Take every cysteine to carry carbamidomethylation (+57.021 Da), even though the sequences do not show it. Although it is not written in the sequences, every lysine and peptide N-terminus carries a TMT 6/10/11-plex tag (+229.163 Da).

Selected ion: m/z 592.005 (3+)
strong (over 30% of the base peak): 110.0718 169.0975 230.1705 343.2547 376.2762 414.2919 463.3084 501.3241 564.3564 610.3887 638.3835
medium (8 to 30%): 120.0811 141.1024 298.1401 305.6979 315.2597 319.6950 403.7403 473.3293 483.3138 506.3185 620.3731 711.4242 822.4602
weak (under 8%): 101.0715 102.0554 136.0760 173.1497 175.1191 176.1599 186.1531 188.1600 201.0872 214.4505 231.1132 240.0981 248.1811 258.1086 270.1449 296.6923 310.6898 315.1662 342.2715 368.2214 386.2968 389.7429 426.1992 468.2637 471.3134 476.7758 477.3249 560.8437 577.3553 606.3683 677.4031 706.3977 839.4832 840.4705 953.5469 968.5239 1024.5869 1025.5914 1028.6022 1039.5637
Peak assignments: 376.2762 = y1+, 463.3084 = y2+, 564.3564 = y3+, 711.4242 = y4+, 839.4832 = y5+, 968.5239 = y6+, 1039.5637 = y7+, 343.2547 = b1+, 414.2919 = b2+, 501.3241 = b3+, 638.3835 = b4+, 319.6950 = b4++, 368.2214 = b5++, 403.7403 = b6++, 468.2637 = b7++, 822.4602 = y5-NH3+, 483.3138 = b3-H2O+, 620.3731 = b4-H2O+, 310.6898 = b4-H2O++, 315.2597 = a1+, 386.2968 = a2+, 473.3293 = a3+, 610.3887 = a4+, 141.1024 = internal PA-CO, 169.0975 = internal PA, 201.0872 = internal AE, 240.0981 = internal EQ-H2O, 258.1086 = internal EQ, 298.1401 = internal PAE, 426.1992 = internal PAEQ, 101.0715 = Q immonium, 102.0554 = E immonium, 110.0718 = H immonium, 120.0811 = F immonium, 230.1705 = intact tag
Likeliest peptide: IASHPAEQFTSK
Confidence: 99%
Modified residues: only the fixed ones; Share of listed intensity explained: 83%; Bond coverage: 11 of 11; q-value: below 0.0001; Source protein: Collagen alpha-6(VI) chain (Col6a6, Q8C6K9); Protein positions: 377-388; Species: Mus musculus; Precursor neutral mass: 1772.993 Da; Order not shown by the fragments: none

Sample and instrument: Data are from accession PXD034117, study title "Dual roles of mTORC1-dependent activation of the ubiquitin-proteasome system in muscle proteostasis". The sample material stems from Mus musculus. Sample conditions: material: skeletal muscle. Digestion was done with trypsin. The measurements were made on Q Exactive HF.